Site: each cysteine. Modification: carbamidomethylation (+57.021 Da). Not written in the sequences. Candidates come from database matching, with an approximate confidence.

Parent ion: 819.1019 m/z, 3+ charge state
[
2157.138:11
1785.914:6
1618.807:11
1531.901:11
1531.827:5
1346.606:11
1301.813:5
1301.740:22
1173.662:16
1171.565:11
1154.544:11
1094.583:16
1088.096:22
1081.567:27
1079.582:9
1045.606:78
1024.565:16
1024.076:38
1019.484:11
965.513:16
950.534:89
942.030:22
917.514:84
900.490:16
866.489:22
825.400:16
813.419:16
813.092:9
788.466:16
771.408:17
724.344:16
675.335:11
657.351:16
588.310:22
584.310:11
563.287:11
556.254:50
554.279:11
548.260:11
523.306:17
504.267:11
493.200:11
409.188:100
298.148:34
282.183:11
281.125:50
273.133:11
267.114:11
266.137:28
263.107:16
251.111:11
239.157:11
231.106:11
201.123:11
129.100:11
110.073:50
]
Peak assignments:
- b3, 409.19
- y17²⁺, 950.53
- y8, 917.51
- y9, 1045.61
- b4, 556.25
- imm H, 110.07
- b2, 281.13
- y18²⁺, 1024.08
- y17-NH3²⁺, 942.03
- y15²⁺, 866.49
- y19²⁺, 1088.10
- y9²⁺, 523.31
- b6, 724.34
- y7, 788.47
- y8-NH3, 900.49
- LS internal, 201.12
- PAL internal, 282.18
- b10, 1154.54
- y19-NH3²⁺, 1079.58
Match: [+42.0106]-THQFPALSTEQKKELSTIAQR
Conf.: very likely, 90%
Modifications: acetylation on the N-terminus
Elemental formula: C107H175N31O35
Calculated mass: 2454.2867 Da
Precursor mass error: -1.1 ppm
Explained intensity: 58%
Precursor neutral mass: 2454.284 Da

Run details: The origin of the sample is Cyprinus carpio. Sample details: material: skin mucus; treatment: non-exposed control; group: non-exposed control. Protease: trypsin. The spectra were recorded on TripleTOF 5600.